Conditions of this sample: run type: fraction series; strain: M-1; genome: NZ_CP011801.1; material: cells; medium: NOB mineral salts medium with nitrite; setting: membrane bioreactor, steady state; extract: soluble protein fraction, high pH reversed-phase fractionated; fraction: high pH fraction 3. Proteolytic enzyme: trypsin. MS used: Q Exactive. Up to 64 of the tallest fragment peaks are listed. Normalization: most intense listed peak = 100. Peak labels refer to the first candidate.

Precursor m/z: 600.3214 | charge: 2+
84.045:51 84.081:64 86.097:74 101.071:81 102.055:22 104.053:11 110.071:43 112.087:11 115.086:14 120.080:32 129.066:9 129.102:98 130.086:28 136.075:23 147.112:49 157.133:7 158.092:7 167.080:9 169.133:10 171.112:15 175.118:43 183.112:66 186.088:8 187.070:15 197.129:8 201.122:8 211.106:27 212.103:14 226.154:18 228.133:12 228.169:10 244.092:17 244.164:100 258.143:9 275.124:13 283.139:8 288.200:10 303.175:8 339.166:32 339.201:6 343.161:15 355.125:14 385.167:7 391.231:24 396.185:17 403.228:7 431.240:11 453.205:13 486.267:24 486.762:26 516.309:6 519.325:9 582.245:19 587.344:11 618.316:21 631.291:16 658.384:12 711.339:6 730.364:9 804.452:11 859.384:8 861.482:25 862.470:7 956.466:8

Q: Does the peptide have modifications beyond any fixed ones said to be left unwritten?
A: Yes, the following: cyclisation to pyroglutamate on the N-terminus.

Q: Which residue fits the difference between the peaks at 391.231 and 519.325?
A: The two peaks differ by 128.094; this matches lysine (K), residue mass 128.095.

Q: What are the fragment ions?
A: a1 84.045; immonium K-NH3 84.081; immonium Q 101.071; immonium E 102.055; immonium F 120.080; y1-H2O 129.102; y1-NH3 130.086; y1 147.112; int. QG-CO 158.092; a2 183.112; int. QG 186.088; int. GE 187.070; b2 211.106; y2-H2O 226.154; int. VQ 228.133; int. VK 228.169; int. GGE 244.092; y2 244.164; b3 339.166; int. GGEV 343.161; y3 391.231; b4 396.185; y8^2+ 431.240; b5 453.205; y9-H2O^2+ 486.267; y9-NH3^2+ 486.762; y4 519.325; b6 582.245; y7 804.452; y8 861.482; b9 956.466

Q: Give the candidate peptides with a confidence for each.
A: (pyro)-QVQGGEVKFPK
Reliability: very strong
Runners-up: none

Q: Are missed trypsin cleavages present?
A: Yes; the enzyme missed 1, after K8.